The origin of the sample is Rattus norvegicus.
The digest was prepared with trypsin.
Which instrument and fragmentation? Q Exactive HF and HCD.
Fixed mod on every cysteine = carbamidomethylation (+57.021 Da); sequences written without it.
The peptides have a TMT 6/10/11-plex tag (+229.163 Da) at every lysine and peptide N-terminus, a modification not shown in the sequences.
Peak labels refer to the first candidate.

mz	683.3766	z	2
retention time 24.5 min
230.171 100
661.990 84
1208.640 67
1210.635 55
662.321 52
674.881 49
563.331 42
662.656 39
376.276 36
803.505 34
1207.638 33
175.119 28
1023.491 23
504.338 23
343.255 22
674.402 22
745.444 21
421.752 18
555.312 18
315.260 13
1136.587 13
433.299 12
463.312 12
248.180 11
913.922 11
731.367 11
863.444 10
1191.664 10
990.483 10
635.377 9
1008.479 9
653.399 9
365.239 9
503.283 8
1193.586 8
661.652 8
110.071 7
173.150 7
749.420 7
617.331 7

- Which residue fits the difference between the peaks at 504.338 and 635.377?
  gap=131.039; residue=methionine (M); residue mass=131.040

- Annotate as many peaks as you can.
  y1 (376.276) | y2 (504.338) | y3 (635.377) | y4 (749.420) | y6 (1023.491) | b1 (343.255) | b2 (503.283) | b3 (617.331) | b4 (731.367) | b6 (990.483) | a1 (315.260) | whole tag (230.171)

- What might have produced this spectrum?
  LCNNMQK (0.99)

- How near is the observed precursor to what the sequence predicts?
  Calculated m/z: 683.3728; error: +5.6 ppm.